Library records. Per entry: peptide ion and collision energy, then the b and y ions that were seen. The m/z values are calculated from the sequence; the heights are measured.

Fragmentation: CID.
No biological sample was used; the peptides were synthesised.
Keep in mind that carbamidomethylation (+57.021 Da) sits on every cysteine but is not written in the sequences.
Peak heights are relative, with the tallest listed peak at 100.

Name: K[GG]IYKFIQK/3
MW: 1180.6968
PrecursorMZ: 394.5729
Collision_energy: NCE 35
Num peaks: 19
147.113 4 y1
268.166 7 y4 2+
275.171 3 y2
324.197 2 b4 2+
332.213 8 y5 2+
356.229 42 b2
388.255 9 y3
413.745 17 y6 2+
454.274 4 b6 2+
470.287 6 y7 2+
518.303 5 b7 2+
519.293 6 b3
535.324 100 y4
647.388 3 b4
663.419 2 y5
794.456 1 b5
826.482 1 y6
907.540 1 b6
939.566 2 y7

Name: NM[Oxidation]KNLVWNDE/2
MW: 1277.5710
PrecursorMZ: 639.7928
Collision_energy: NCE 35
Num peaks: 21
262.086 9 b2
263.087 8 y2
309.157 2 b5 2+
358.692 3 b6 2+
377.130 22 y3
390.181 3 b3
451.731 2 b7 2+
504.223 3 b4
508.753 10 b8 2+
563.210 98 y4
566.266 38 b9 2+
582.771 4 y9 2+
617.308 36 b5
662.278 17 y5
716.376 100 b6
775.362 2 y6
889.405 4 y7
902.455 33 b7
1016.498 11 b8
1017.500 16 y8
1131.525 2 b9

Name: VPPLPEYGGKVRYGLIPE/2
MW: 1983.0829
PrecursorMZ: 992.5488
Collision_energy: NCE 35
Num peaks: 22
407.265 2 b4
676.372 1 y12 2+
789.420 18 y14 2+
796.424 1 b7
813.954 3 b15 2+
845.962 2 y15 2+
847.467 4 y7
853.445 1 b8
870.496 28 b16 2+
894.488 100 y16 2+
910.467 1 b9
919.022 3 b17 2+
946.536 4 y8
1074.631 1 y9
1131.652 3 y10
1137.630 1 b11
1188.674 6 y11
1293.731 1 b12
1351.737 4 y12
1577.832 18 y14
1739.984 5 b16
1787.969 3 y16

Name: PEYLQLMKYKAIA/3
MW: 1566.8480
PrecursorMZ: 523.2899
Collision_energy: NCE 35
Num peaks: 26
203.139 4 y2
227.103 12 b2
283.171 2 y5 2+
347.218 1 y6 2+
390.166 7 b3
402.271 4 y4
412.739 3 y7 2+
469.281 5 y8 2+
502.268 28 b8 2+
503.250 22 b4
533.310 3 y9 2+
565.334 10 y5
583.799 2 b9 2+
589.852 8 y10 2+
631.309 17 b5
647.847 17 b10 2+
671.384 100 y11 2+
683.365 22 b11 2+
693.429 11 y6
735.905 27 y12 2+
739.907 19 b12 2+
744.393 11 b6
824.470 5 y7
875.433 3 b7
937.554 3 y8
1166.591 1 b9

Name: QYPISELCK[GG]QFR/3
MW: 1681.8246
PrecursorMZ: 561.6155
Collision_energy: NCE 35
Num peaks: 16
175.119 4 y1
292.129 5 b2
322.187 10 y2
346.696 10 y4 2+
426.711 21 y5 2+
450.246 10 y3
483.253 30 y6 2+
547.774 11 y7 2+
591.290 30 y8 2+
647.832 6 y9 2+
692.384 10 y4
696.359 100 y10 2+
718.341 1 b6
777.890 3 y11 2+
852.414 8 y5
965.499 1 y6

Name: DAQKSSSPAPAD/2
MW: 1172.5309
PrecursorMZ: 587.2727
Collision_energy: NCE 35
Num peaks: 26
187.071 4 b2
205.082 1 y2
302.135 73 y3
315.130 12 b3
352.664 1 b7 2+
373.172 3 y4
430.211 3 y9 2+
436.709 2 b9 2+
443.225 12 b4
470.225 47 y5
485.235 13 b10 2+
494.241 33 y10 2+
520.754 43 b11 2+
529.759 9 y11 2+
530.257 24 b5
557.257 58 y6
617.289 39 b6
644.289 15 y7
704.321 41 b7
731.321 39 y8
801.374 3 b8
859.416 27 y9
872.411 100 b9
969.464 1 b10
987.474 7 y10
1040.501 1 b11

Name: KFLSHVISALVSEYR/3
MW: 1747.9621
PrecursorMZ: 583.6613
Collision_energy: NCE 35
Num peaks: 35
175.119 2 y1
276.171 2 b2
307.176 3 b5 2+
327.166 3 y5 2+
338.182 12 y2
356.711 10 b6 2+
383.708 2 y6 2+
413.253 20 b7 2+
456.769 10 b8 2+
467.225 13 y3
476.287 1 b4
492.287 45 b9 2+
519.285 5 y9 2+
548.829 100 b10 2+
554.257 56 y4
568.819 8 y10 2+
598.364 25 b11 2+
613.346 9 b5
637.349 3 y11 2+
641.880 18 b12 2+
653.325 54 y5
680.865 2 y12 2+
706.401 12 b13 2+
712.414 11 b6
737.407 5 y13 2+
766.409 22 y6
787.932 3 b14 2+
810.941 45 y14 2+
825.498 4 b7
837.446 10 y7
912.530 1 b8
924.479 23 y8
983.567 4 b9
1037.563 7 y9
1096.651 3 b10